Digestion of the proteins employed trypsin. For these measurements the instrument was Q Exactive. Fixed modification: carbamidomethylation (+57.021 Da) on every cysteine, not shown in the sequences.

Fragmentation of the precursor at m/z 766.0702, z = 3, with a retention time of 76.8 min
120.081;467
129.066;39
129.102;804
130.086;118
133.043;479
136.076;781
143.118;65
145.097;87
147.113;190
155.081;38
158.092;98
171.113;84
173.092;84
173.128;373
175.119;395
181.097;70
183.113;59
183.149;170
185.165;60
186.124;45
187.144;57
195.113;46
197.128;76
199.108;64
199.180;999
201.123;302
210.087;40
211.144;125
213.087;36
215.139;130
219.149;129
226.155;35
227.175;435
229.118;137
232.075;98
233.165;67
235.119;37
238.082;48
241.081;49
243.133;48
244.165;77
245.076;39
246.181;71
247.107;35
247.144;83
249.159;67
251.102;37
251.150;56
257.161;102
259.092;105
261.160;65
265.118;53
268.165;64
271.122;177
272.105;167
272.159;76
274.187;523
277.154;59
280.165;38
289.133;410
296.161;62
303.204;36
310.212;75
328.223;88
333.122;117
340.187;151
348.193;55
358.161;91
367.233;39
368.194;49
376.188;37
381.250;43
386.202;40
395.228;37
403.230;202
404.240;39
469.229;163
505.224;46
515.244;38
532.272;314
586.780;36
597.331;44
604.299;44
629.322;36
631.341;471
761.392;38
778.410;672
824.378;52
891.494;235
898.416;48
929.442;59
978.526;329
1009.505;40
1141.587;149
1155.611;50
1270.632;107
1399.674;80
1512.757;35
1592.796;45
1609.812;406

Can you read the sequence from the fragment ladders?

The precursor ion at m/z 766.0702 carries charge 3+, so its neutral mass is 2295.189 Da.

In the y series, reading runs from the C-terminus and begins at water plus a proton (19.018):
y1 175.119: +156.101 = R
y2 274.187: +99.068 = V
y3 403.230: +129.043 = E
y4 532.272: +129.042 = E
y5 631.341: +99.069 = V
y6 778.410: +147.069 = F
y7 891.494: +113.084 = L/I
y8 978.526: +87.032 = S
y9 1141.587: +163.061 = Y
y10 1270.632: +129.045 = E
y11 1399.674: +129.042 = E
y12 1512.757: +113.083 = L/I
y13 1609.812: +97.055 = P
Remainder from the last y ion to MH+: 686.38 = a gap of unknown composition

From a start of one proton (1.007), the b ions read from the N-terminal end:
b2 227.175: +226.168 = possibly L/I + L/I
b3 328.223: +101.048 = T
b 1155.611: +827.388 = a gap of unknown composition

Between the cleavages of b 328.223 and y 1609.812, by the precursor mass: 359.17 = a gap of unknown composition

Reading, N- to C-terminus: {226.168}T{359.17}PLEEYSLFVEEVR (unresolved stretches are given as masses). L stands for leucine or isoleucine, which have the same mass.

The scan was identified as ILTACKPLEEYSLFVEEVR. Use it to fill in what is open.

226.168 Da is IL, whose residues add up to 226.168.
359.17 Da is AC[Carbamidomethyl]K, whose residues add up to 359.163.
The peptide's calculated mass is 2295.182 Da.

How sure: 99%
Peak assignments:
F immonium	120.081
C(cam) immonium	133.043
Y immonium	136.076
int(TA-CO)	145.097
int(TA-H2O)	155.081
y1-NH3+	158.092
int(TA)	173.092
int(SL-CO)	173.128
y1+	175.119
int(SL-H2O)	183.113
int(PL-CO)	183.149
int(LT-CO)	187.144
int(LT-H2O)	197.128
a2+	199.180
int(SL)	201.123
int(PL)	211.144
int(LT)	215.139
int(FV-CO)	219.149
int(KP)	226.155
b2+	227.175
int(VE)	229.118
int(AC)	232.075
int(LF-CO)	233.165
int(EE-H2O)	241.081
int(LE)	243.133
int(FV)	247.144
int(YS)	251.102
y2-NH3+	257.161
int(EE)	259.092
int(LF)	261.160
y2+	274.187
int(CK)	289.133
b3-H2O+	310.212
b3+	328.223
int(TAC)	333.122
int(PLE)	340.187
int(SLF)	348.193
int(VEE)	358.161
int(FVE)	376.188
b4-H2O+	381.250
y3-NH3+	386.202
y3+	403.230
int(PLEE)	469.229
y4-NH3+	515.244
y4+	532.272
y5+	631.341
y6+	778.410
y7+	891.494
y8+	978.526
y9+	1141.587
b10+	1155.611
y10+	1270.632
y11+	1399.674
y12+	1512.757
y13-NH3+	1592.796
y13+	1609.812